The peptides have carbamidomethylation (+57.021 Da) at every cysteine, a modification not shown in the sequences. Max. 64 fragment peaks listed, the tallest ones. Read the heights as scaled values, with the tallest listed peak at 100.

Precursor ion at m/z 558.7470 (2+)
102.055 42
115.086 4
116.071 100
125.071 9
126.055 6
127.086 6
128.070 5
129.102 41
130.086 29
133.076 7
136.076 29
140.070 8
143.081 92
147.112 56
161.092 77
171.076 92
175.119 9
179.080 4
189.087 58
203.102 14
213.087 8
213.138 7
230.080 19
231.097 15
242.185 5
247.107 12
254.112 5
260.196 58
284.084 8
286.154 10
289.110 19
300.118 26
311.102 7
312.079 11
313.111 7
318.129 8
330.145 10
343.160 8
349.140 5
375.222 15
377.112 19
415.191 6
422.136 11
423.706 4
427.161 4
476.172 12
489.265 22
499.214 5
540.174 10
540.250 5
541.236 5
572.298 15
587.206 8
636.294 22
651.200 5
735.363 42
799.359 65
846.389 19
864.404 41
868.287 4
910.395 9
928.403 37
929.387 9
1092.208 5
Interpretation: STEYM(+15.99)NDLK (secure, 99%)
Molecular formula: C46H73N11O19S | Theoretical neutral mass: 1115.4805 Da | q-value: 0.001 | Neutral mass: 1115.479 Da | Residues whose order the peaks leave open: S1-T2
Fragment ions: {"imm E": 102.055, "y1-H2O": 129.102, "y1-NH3": 130.086, "imm Y": 136.076, "y1": 147.112, "a2": 161.092, "b2-H2O": 171.076, "b2": 189.087, "internal-TE-CO": 203.102, "internal-TE-H2O": 213.087, "internal-TE": 231.097, "y2-H2O": 242.185, "y2": 260.196, "b3-H2O": 300.118, "internal-YM(+15.99)": 311.102, "b3": 318.129, "internal-NDL": 343.160, "y3": 375.222, "internal-M(+15.99)ND": 377.112, "y4": 489.265, "internal-YM(+15.99)ND": 540.174, "y5-CH4SO": 572.298, "y5": 636.294, "y6-CH4SO": 735.363, "y6": 799.359, "y7-CH4SO": 864.404, "y7-H2O": 910.395, "y7": 928.403}

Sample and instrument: The proteins had been digested by trypsin. Acquired on Q Exactive. Fragment peaks have been charge-reduced to 1+ wherever their charge could be determined.